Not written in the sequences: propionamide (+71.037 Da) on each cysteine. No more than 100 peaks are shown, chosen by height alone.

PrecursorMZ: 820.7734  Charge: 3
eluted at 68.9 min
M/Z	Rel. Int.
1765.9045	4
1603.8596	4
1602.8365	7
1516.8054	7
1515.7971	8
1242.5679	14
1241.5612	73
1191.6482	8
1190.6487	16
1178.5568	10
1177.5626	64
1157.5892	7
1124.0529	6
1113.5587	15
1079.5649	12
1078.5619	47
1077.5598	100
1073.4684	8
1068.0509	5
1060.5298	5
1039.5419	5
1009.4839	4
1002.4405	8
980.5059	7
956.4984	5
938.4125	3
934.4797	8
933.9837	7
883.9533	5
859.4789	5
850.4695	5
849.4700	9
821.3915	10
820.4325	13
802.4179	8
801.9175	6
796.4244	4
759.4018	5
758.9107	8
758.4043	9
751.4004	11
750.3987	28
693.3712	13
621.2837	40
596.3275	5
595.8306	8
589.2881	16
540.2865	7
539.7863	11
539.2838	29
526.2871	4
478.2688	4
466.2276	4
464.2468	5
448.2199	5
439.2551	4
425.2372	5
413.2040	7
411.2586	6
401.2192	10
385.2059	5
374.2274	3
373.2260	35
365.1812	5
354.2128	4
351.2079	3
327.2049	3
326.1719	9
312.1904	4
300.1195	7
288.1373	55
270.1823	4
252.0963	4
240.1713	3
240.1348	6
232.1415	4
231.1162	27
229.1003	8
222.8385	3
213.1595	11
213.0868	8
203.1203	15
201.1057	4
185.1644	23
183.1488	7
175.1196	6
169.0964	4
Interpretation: IVNGPITYSPDILPMVGPHQGVR (confidence 0.99)
Chemical formula: C111H178N30O31S; Monoisotopic mass: 2459.2995 Da; Precursor mass error: -0.5 ppm; Matched intensity: 46%; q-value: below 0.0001; Protein's organism: Bos taurus
Fragment annotation: 1077.56: y10 | 1078.56: y10 isotope | 539.28: y10++ | 750.40: y7 | 185.16: a2 | 1190.65: y11 | 693.37: y6 | 1079.56: y10 2nd isotope | 213.16: b2 | 539.79: y10++ isotope | 751.40: y7 isotope | 326.17: PDI internal | 758.40: y14++ | 849.47: y8 | 1515.80: y14 | 802.42: y15++ isotope | 595.83: y11++ | 1191.65: y11 isotope | 934.48: y17++ isotope | 758.91: y14++ isotope | 1516.81: y14 isotope | 933.98: y17++ | 413.20: SPDI internal | 540.29: y10++ 2nd isotope | 980.51: y9 | 300.12: SPD internal | 1602.84: y15 | 1157.59: b11 | 175.12: y1 | 801.92: y15++ | 850.47: y8 isotope | 464.25: b5-NH3 | 425.24: y8++ | 1060.53: y10-NH3 | 596.33: y11++ isotope | 439.26: PDIL internal | 1765.90: y16 | 312.19: PIT internal | 327.20: b3
Another precursor seems to contribute: MVGIPAAFDM(ox)M(ox)LTGR, charge 2, m/z 821.39; its peaks: 231.12: b2 | 232.14: y2 | 288.14: b3 | 401.22: b4 | 1002.44: y8 | 1073.47: y9 | 1241.56: y11

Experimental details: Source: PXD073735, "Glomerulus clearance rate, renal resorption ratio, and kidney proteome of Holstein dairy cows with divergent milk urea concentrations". The biological material was derived from Bos taurus. Conditions of this sample: strain: German Holstein; material: kidney cortex and medulla; medium: total mixed ration, 15% crude protein. The digest was prepared with trypsin. The instrument was Q Exactive HF.